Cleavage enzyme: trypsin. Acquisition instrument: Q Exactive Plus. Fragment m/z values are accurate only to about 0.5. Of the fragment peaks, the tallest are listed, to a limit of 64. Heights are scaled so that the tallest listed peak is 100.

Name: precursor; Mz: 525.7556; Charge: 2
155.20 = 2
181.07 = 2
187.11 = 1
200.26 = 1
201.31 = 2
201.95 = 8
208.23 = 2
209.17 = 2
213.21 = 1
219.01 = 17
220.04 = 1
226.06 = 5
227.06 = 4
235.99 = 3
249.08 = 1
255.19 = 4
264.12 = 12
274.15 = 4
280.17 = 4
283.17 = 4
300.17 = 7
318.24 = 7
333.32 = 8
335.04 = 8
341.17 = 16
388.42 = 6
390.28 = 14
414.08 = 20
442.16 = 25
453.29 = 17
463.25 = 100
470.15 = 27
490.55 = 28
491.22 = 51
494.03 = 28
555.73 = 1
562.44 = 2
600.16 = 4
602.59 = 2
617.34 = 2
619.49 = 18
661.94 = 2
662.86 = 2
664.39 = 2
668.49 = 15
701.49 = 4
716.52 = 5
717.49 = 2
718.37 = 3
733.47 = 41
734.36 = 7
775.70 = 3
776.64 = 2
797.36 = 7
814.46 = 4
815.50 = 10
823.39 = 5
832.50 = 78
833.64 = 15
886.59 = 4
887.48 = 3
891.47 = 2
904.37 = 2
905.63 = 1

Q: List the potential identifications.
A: AM[Oxidation]VNGQTWK, very high, 99%

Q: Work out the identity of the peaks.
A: {"832.50": "y7", "733.47": "y6", "490.55": "y8^2+", "619.49": "y5", "219.01": "b2", "833.64": "y7 13C", "815.50": "y7-17", "333.32": "y2", "318.24": "b3", "734.36": "y6 13C", "300.17": "b3-18", "716.52": "y6-17", "814.46": "y7-18", "886.59": "b8-18", "718.37": "b7", "904.37": "b8", "562.44": "y4", "617.34": "b6", "717.49": "y6-17 13C"}